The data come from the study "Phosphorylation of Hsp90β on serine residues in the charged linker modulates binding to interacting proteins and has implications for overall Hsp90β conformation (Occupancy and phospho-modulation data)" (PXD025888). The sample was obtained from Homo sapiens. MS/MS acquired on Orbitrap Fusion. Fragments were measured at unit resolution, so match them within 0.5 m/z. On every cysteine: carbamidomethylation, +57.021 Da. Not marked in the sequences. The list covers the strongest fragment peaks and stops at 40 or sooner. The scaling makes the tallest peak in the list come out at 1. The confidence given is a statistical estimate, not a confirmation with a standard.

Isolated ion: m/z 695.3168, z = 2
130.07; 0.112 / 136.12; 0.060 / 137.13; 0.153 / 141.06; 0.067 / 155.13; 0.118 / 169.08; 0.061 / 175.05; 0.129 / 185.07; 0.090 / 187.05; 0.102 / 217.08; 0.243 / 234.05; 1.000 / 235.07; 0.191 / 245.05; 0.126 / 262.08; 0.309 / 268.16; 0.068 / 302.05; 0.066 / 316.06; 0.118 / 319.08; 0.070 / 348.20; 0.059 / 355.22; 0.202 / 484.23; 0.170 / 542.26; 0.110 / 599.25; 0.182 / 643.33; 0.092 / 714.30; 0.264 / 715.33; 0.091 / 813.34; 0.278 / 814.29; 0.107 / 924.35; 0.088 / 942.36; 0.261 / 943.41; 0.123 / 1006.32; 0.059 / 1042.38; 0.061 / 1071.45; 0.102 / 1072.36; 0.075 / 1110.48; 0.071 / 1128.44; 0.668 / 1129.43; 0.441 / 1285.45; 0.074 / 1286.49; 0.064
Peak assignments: 137.13 = y1-H2O, 155.13 = y1, 234.05 = a2, 245.05 = b2-NH3, 262.08 = b2, 268.16 = y2, 302.05 = b3-NH3, 319.08 = b3, 355.22 = y3, 484.23 = y4, 599.25 = y5, 714.30 = y6, 715.33 = y6 13C, 813.34 = y7, 814.29 = y7 13C, 924.35 = y8-H2O, 942.36 = y8, 943.41 = y8 13C, 1071.45 = y9, 1072.36 = y9 13C, 1110.48 = y10-H2O, 1128.44 = y10, 1129.43 = y10 13C
Possible sequences:
  NFGEEVDDESLK[Label:13C(6)15N(2)]: 99%
Formula: C52[13C]6H88N12[15N]2O25
Calculated mass: 1388.6187 Da
Matched intensity: 75%
Bond coverage: 10 of 11
Protein match: Polyadenylate-binding protein 4 (PABPC4, Q13310)
Order not fixed by the main ion series: N1-F2